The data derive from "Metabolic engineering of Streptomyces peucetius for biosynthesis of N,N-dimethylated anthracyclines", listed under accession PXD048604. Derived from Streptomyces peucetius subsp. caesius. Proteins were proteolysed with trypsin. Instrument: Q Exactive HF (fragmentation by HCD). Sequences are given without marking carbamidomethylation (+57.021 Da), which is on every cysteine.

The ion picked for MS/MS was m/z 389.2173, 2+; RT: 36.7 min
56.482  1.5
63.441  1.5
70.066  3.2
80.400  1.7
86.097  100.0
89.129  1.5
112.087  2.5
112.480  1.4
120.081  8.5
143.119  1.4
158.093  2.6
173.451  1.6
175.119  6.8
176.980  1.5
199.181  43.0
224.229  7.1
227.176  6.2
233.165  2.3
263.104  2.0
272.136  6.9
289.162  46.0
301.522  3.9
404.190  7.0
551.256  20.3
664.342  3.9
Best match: LLFDGGR
Probability: 50%
Other candidates: LIFDGGR [50%]
Observed mass: 776.420 Da
Fragment matches (top candidate): 86.097 is immonium L/I | 112.087 is immonium R-17 | 120.081 is immonium F | 158.093 is y1-17 | 175.119 is y1 | 199.181 is a2 | 227.176 is b2 | 263.104 is internal FD | 272.136 is y3-17 | 289.162 is y3 | 404.190 is y4 | 551.256 is y5 | 664.342 is y6